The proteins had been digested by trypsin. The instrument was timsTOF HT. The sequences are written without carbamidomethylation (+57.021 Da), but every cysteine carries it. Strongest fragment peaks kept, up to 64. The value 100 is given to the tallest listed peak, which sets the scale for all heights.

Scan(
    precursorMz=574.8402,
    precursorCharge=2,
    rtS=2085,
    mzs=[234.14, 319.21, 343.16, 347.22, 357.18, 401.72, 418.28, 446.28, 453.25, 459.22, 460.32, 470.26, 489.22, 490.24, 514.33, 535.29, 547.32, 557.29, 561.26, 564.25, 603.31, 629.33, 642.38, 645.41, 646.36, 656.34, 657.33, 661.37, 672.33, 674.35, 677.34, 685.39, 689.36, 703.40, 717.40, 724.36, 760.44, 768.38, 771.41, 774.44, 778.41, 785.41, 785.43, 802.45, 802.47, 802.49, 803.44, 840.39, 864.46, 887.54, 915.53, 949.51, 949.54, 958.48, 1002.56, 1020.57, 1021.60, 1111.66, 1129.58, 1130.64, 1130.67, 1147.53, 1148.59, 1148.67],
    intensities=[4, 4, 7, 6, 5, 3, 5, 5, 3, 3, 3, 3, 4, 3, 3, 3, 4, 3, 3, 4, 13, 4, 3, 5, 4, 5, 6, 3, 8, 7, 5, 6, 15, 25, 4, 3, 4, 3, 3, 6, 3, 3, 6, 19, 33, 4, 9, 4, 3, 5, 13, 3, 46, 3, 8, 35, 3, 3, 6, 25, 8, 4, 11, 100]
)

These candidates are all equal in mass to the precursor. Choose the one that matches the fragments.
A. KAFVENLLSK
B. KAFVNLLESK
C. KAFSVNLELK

Option A. Match counts for b and y ions: 13 for A, 8 for B and 5 for C.

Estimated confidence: confident, 99%
Peak identities: 1148.67 (p); 949.54 (y8); 1020.57 (y9); 802.47 (y7); 703.40 (y6); 802.45 (b7); 689.36 (b6); 915.53 (b8); 1002.56 (b9); 672.33 (b6-NH3); 343.16 (int VEN); 685.39 (y6-H2O); 785.43 (y7-NH3); 347.22 (y3); 418.28 (a4); 357.18 (int ENL); 446.28 (b4); 887.54 (a8); 234.14 (y2); 319.21 (a3); 785.41 (b7-NH3); 401.72 (b7 2+); 460.32 (y4)